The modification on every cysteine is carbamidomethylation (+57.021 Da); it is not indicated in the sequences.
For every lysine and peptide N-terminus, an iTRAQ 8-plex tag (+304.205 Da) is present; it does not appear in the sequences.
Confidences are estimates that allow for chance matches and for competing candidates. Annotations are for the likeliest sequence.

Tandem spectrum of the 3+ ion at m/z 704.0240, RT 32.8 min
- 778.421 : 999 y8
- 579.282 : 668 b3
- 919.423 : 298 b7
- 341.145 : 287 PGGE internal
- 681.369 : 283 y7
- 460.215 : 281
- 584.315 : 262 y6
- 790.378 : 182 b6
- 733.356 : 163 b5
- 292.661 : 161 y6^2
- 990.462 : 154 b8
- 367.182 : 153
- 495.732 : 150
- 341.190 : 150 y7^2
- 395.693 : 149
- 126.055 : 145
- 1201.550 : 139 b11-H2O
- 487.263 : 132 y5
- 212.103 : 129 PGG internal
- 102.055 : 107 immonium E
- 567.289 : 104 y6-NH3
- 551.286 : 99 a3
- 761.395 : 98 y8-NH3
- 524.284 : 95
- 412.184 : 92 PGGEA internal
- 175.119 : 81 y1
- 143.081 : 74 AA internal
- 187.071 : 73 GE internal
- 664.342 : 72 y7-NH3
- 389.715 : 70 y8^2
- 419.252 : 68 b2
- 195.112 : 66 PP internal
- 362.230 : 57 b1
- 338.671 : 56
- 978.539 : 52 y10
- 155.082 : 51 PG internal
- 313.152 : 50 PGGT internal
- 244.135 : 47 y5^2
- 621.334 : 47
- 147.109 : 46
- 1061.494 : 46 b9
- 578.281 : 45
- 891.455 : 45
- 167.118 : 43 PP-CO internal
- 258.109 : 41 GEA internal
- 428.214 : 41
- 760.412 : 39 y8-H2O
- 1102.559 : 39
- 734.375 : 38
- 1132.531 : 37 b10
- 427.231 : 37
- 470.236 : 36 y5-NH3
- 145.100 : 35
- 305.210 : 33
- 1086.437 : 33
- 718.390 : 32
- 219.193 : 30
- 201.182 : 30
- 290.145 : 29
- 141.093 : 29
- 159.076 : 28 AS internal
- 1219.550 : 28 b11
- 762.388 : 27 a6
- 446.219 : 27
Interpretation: GGCPGGEAAASLPPPPGGTR
Certainty: secure, 99%
Other possibilities: none
PTMs: only the fixed ones
Elemental formula: C82[13C]7H144N27[15N]O29S
Mass error: -3.7 ppm
Backbone bonds with an ion: 15 of 19
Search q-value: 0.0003
Observed mass: 2109.050 Da
Stretches of unproven order: P4-G5, P16-T19

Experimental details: organism=Capra hircus. Conditions of this sample: strain: Anhui white goat; material: ovary; itraq mix: prepubertal and pubertal ovaries. The peptides come from proteins digested with trypsin. The experiment used Q Exactive HF as its mass spectrometer.